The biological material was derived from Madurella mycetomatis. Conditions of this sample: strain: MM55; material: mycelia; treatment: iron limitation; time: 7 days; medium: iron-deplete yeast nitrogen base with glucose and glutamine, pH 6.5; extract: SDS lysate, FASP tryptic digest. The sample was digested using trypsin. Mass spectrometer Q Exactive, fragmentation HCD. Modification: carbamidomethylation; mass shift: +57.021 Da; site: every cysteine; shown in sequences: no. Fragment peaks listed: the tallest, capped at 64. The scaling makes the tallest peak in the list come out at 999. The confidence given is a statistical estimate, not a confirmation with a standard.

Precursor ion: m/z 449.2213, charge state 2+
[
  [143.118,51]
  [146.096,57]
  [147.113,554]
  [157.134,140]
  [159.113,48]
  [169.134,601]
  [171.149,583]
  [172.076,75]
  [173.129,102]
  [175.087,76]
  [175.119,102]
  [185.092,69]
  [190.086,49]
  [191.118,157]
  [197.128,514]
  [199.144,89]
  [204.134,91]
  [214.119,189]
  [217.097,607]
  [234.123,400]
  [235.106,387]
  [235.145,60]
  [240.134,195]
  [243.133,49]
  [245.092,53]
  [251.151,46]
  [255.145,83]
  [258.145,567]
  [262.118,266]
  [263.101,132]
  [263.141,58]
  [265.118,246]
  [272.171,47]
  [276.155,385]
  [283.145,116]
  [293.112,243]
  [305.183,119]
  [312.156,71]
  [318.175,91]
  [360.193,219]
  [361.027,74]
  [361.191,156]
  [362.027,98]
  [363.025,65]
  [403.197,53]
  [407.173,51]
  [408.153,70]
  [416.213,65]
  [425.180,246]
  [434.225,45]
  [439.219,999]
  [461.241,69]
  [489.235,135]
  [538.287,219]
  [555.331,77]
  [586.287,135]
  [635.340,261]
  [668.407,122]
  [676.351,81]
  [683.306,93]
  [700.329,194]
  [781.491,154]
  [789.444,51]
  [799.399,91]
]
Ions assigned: {"147.113": "y1", "276.155": "y2", "439.219": "y3", "538.287": "y4", "635.340": "y5", "318.175": "y5^2", "263.101": "b2", "258.145": "y2-H2O", "245.092": "b2-H2O", "235.106": "a2", "312.156": "internal-DPV", "360.193": "internal-PVY", "489.235": "internal-PVYE"}
Suggested sequence: FDPVYEK, 99%
Modifications: none
Molecular formula: C43H60N8O13
Theoretical neutral mass: 896.4280 Da
Precursor error: +0.1 ppm
Bond coverage: 5 of 6
Protein match: Catalase-peroxidase (katG, A0A175WC99)
Location: 394-400
Order taken from the database: F1-D2